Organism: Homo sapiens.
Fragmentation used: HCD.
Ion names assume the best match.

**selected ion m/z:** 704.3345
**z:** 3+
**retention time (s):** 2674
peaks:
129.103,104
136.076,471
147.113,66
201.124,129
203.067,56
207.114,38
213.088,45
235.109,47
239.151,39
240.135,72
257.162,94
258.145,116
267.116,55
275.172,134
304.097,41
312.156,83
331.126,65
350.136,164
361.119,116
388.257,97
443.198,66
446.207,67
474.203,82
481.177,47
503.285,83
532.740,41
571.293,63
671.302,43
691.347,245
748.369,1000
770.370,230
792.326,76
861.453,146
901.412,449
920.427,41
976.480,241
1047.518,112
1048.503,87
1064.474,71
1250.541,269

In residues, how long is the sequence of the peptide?
Length: 19 residues.

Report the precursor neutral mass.
Neutral mass = 3 × (m/z − 1.00728) = 2109.982 Da.

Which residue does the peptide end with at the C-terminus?
Lysine (K)

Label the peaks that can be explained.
{"147.113": "y1", "275.172": "y2", "388.257": "y3", "503.285": "y4", "691.347": "y6", "748.369": "y7", "861.453": "y8", "976.480": "y9", "1047.518": "y10", "203.067": "b2", "331.126": "b3", "671.302": "b6", "770.370": "b7", "901.412": "b8", "1064.474": "b9", "532.740": "b9(2+)", "1250.541": "b11", "129.103": "y1-H2O", "257.162": "y2-H2O", "258.145": "y2-NH3", "207.114": "int YA-CO", "213.088": "int PD", "235.109": "int YA", "304.097": "int GMD", "312.156": "int PDV", "350.136": "int YAD", "361.119": "int GGMD", "443.198": "int PDVM", "481.177": "int MYAD", "136.076": "Imm-Y"}

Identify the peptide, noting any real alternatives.
SDQKPDVMYADIGGMDIQK (confidence 0.99)